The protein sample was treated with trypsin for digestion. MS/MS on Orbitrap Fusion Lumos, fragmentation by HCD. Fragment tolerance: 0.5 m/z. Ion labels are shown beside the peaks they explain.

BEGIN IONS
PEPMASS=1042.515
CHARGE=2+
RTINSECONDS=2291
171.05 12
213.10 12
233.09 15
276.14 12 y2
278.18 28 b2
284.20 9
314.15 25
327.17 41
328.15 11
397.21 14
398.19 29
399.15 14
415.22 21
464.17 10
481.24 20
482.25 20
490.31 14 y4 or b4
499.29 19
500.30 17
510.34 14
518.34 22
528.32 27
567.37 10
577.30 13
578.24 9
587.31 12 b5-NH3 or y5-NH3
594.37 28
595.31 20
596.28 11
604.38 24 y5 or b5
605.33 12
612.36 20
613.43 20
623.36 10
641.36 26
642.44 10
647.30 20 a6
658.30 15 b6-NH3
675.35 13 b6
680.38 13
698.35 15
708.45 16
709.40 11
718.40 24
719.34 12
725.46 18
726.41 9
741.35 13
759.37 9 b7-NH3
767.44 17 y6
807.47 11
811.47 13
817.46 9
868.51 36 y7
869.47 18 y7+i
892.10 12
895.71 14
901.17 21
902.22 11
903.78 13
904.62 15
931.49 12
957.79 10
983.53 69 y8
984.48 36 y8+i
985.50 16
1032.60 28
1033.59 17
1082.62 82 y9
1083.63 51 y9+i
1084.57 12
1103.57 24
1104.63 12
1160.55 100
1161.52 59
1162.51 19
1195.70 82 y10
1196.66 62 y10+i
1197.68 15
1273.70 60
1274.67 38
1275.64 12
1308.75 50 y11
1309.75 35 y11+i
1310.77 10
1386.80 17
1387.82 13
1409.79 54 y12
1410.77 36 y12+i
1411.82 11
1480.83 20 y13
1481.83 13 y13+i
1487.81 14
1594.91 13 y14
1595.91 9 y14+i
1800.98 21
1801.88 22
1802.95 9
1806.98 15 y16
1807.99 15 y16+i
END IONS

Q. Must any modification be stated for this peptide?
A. No modification to report.

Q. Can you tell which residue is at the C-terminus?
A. Lysine, symbol K.

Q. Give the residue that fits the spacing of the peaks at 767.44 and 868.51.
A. The separation is 101.07, consistent with threonine (T) at residue mass 101.05.

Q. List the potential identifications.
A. YNPDNATLLVDTYNTLEK (prob. 99%)

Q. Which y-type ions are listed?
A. y2, y6, y7, y8, y9, y10, y11, y12, y13, y14 and y16.